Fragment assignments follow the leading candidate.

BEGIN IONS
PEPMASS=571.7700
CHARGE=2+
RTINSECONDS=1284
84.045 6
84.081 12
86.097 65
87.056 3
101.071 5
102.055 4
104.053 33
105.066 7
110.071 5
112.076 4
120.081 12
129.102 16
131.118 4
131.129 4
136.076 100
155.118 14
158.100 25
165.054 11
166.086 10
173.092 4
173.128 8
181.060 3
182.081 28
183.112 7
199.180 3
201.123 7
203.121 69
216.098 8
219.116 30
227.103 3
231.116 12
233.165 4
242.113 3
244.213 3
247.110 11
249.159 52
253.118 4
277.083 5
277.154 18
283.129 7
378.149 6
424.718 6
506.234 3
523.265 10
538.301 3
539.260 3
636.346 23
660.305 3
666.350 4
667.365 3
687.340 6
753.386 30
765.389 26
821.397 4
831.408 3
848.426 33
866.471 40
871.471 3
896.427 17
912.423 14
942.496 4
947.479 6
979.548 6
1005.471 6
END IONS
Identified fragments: 182.081 y1; 253.118 y2; 523.265 y4; 636.346 y5; 765.389 y6; 912.423 y7; 231.116 b2; 378.149 b3; 506.234 y4-NH3; 848.426 y7-CH4SO; 203.121 a2; 219.116 VM[+15.9949]-CO internal; 247.110 VM[+15.9949] internal; 277.083 M[+15.9949]E internal; 84.045 imm(E-H2O); 86.097 imm(L/I); 87.056 imm(N); 102.055 imm(E); 104.053 imm(M); 136.076 imm(Y)
Candidate sequences:
- MVM[+15.9949]EIRNAY, 0.60
- M[+15.9949]VMEIRNAY, 0.35
Too few site-determining ions to place the modification firmly.
From protein: Proteasome activator complex subunit 1 (PSME1, Q06323)
Position in protein: 215-223
Observed mass: 1141.525 Da

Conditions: Organism(s): Homo sapiens. Recorded for this sample: material: kidney tumour tissue; clinical group: renal cell carcinoma; extract: HLA class I immunopeptides (W6/32 immunoprecipitation); fraction: 2. Protease digestion: not performed. Analysis was carried out on Q Exactive HF.